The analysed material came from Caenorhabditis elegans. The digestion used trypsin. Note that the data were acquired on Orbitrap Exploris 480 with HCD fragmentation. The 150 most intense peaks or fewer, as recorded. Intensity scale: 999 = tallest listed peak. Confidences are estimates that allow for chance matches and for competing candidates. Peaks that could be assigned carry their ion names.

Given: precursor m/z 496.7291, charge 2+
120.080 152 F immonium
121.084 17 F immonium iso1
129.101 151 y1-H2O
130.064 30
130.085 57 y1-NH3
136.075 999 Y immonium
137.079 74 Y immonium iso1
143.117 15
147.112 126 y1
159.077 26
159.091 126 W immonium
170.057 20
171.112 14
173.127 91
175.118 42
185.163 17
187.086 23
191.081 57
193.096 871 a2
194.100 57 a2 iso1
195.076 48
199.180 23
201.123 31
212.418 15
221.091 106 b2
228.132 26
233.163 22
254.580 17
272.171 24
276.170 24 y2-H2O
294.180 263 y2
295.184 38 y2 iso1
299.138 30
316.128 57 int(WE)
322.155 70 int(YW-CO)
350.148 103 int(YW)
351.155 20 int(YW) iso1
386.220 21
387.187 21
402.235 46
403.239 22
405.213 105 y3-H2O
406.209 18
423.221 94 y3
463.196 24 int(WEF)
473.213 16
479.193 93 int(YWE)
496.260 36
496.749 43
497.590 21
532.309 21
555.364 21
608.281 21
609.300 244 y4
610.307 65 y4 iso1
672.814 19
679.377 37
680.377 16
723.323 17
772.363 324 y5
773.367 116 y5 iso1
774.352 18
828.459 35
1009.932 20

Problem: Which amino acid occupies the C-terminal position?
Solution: It is lysine (K).

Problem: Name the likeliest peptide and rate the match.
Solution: GYYWEFK (0.99)

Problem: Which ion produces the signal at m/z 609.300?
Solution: m/z 609.300, ion y4, the last 4 residues (WEFK), charge 1+.

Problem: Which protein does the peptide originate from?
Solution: Mediator of RNA polymerase II transcription subunit 6 (mdt-6, Q9N337), residues 154 to 160.